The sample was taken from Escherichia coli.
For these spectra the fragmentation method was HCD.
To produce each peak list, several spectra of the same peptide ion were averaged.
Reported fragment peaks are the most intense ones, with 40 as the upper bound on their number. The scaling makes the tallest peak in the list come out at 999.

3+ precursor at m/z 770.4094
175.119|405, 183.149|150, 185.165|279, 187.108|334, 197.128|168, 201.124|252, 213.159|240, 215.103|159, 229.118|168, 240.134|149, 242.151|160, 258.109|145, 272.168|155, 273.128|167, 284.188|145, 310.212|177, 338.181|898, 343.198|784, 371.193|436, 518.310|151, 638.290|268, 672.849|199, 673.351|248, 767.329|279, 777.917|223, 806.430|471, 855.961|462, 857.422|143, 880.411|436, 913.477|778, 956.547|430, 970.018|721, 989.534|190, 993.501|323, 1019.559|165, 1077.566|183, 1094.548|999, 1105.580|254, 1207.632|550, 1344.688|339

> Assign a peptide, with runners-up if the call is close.
VGDVIDVGPLHITIIEANDYR, probability 99%

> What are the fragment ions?
y1 at 175.119, y2 at 338.181, y5 at 638.290, y6 at 767.329, y7 at 880.411, y8 at 993.501, y9 at 1094.548, y10 at 1207.632, y11 at 1344.688, y11²⁺ at 672.849, y13²⁺ at 777.917, y14²⁺ at 806.430, y15²⁺ at 855.961, y16²⁺ at 913.477, y17²⁺ at 970.018, y18²⁺ at 1019.559, y20²⁺ at 1105.580, b4 at 371.193, a4 at 343.198, internal VI-CO at 185.165, internal DV-CO at 187.108, internal ID-CO at 201.124, internal VI at 213.159, internal DV at 215.103, internal ID at 229.118, y11²⁺ M+1 at 673.351

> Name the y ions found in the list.
y1, y2, y5, y6, y7, y8, y9, y10, y11, y13, y14, y15, y16, y17, y18 and y20.

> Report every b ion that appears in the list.
b4.